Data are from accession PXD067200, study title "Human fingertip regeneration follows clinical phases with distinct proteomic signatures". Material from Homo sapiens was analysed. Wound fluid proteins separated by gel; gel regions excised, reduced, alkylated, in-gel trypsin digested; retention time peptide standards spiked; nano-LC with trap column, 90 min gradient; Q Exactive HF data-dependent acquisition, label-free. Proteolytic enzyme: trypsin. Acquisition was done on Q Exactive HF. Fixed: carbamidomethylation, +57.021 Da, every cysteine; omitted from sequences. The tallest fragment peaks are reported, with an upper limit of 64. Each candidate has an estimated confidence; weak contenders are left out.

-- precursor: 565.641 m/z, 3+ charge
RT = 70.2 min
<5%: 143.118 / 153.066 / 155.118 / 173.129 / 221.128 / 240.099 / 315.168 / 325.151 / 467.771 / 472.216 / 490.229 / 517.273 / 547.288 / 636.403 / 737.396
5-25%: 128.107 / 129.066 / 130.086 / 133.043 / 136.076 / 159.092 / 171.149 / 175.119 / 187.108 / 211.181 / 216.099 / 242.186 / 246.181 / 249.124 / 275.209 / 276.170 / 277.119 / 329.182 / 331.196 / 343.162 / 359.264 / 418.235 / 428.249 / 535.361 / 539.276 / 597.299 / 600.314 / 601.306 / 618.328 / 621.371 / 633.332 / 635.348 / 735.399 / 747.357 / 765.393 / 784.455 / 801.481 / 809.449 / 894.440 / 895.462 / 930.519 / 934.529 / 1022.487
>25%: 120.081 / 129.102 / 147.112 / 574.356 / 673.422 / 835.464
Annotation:
m/z 147.112: y1
m/z 246.181: y2
m/z 359.264: y3
m/z 574.356: y5
m/z 673.422: y6
m/z 801.481: y7
m/z 930.519: y8
m/z 276.170: b2
m/z 517.273: b5
m/z 618.328: b6
m/z 765.393: b7
m/z 894.440: b8
m/z 1022.487: b9
m/z 129.102: y1-H2O
m/z 130.086: y1-NH3
m/z 784.455: y7-NH3
m/z 600.314: b6-H2O
m/z 601.306: b6-NH3
m/z 737.396: a7
m/z 187.108: int(VS)
m/z 216.099: int(SQ)
m/z 221.128: int(TF-CO)
m/z 249.124: int(TF)
m/z 277.119: int(FE)
m/z 315.168: int(QVS)
m/z 329.182: int(SQL)
m/z 343.162: int(PSGT)
m/z 428.249: int(VSQL)
m/z 490.229: int(PSGTF)
m/z 120.081: immonium F
Candidate peptides: {"KFPSGTFEQVSQLVK": 0.99}
PTMs: none | Formula: C78H123N19O23 | Protein: Vitamin D-binding protein (GC, P02774) | Protein positions: 51-65 | Organism: Homo sapiens | Order not shown by the fragments: K1-F2, P3-G5, S11-Q12